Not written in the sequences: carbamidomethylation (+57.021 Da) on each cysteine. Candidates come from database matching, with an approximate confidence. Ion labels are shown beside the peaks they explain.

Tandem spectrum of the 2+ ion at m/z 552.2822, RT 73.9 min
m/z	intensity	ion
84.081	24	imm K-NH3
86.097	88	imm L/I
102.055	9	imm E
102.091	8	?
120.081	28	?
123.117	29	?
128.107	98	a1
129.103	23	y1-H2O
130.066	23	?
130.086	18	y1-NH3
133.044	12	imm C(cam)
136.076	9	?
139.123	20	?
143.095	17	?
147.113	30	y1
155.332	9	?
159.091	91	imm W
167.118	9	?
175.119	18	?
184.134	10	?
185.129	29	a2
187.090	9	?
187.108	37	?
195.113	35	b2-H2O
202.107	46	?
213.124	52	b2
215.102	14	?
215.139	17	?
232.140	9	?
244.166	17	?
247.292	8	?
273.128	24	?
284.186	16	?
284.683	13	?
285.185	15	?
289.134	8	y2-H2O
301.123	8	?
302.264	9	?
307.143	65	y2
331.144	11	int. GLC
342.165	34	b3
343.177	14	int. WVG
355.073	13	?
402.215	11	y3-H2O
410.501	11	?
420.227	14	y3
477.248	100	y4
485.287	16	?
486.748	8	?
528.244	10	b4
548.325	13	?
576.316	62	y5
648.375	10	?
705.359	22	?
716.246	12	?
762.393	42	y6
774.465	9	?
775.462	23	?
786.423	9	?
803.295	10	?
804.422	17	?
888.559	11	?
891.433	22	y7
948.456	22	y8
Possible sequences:
- (ac)-LGEWVGLCK (0.85)
- something unlisted (0.15)
Modified residues: acetylation on the N-terminus
Chemical formula: C50H78N12O14S
Bonds covered: 8 of 8
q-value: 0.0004

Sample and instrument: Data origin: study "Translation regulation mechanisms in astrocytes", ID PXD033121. Derived from Mus musculus. The digestion used trypsin. Mass spectrometer: Q Exactive HF. Fragmentation method: HCD.